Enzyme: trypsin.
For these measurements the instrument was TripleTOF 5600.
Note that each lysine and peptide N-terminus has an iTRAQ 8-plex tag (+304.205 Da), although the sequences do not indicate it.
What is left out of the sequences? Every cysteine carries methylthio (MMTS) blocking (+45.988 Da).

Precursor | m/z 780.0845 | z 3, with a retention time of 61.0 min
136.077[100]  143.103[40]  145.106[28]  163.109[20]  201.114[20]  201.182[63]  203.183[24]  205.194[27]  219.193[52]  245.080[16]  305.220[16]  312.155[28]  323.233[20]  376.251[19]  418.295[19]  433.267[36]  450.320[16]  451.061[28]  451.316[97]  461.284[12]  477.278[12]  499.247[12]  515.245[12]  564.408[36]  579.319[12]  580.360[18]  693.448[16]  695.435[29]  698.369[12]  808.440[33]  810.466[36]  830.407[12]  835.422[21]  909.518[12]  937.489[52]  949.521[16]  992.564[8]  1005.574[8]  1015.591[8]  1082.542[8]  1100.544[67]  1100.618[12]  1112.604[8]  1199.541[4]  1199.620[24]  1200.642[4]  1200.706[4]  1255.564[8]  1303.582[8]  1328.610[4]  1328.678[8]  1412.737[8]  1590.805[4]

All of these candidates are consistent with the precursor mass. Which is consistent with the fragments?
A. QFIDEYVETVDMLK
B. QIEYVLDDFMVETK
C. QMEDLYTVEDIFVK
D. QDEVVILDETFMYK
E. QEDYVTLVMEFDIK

The answer is A, QFIDEYVETVDMLK. Matched fragment ions of the b and y series: 10 for A, 2 for B, 2 for C, 2 for D and 3 for E.

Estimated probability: 99%
Assignments: 451.316: y1; 564.408: y2; 695.435: y3; 810.466: y4; 433.267: b1; 808.440: b4; 937.489: b5; 1100.544: b6; 1199.620: b7; 1328.678: b8; 992.564: y6-H2O; 1082.542: b6-H2O; 136.077: immonium Y